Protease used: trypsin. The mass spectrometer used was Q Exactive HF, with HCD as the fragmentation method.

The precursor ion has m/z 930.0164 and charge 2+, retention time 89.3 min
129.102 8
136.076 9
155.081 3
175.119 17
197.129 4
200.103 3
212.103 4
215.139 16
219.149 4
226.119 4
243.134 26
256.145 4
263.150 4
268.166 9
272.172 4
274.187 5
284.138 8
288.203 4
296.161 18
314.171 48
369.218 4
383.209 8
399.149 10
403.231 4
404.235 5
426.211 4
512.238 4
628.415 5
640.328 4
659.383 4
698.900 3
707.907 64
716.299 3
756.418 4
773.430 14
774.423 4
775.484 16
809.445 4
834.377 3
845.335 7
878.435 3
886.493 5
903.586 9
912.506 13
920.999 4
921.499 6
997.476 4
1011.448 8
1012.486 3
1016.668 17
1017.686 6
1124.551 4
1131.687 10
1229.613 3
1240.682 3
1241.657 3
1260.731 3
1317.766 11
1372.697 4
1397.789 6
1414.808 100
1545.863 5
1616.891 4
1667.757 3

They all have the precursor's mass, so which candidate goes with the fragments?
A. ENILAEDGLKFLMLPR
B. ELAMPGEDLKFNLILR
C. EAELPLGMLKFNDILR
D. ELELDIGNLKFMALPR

ELAMPGEDLKFNLILR, listed as B. b and y ions matched in the spectrum: 2 for A, 17 for B, 2 for C and 4 for D.

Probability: 99%
Assignments: 1414.81 is y12+; 707.91 is y12++; 314.17 is b3+; 243.13 is b2+; 296.16 is b3-H2O+; 175.12 is y1+; 1016.67 is y8+; 775.48 is y6+; 215.14 is a2+; 773.43 is y13++; 1317.77 is y11+; 1131.69 is y9+; 399.15 is int PGED; 903.59 is y7+; 921.50 is precursor-NH3++; 1397.79 is y12-NH3+; 1545.86 is y13+; 628.42 is y5+; 659.38 is y11++; 640.33 is int PGEDLK; 512.24 is int PGEDL; 288.20 is y2+; 921.00 is precursor-H2O++; 1616.89 is y14+; 155.08 is int PG; 698.90 is y12-H2O++; 1260.73 is y10+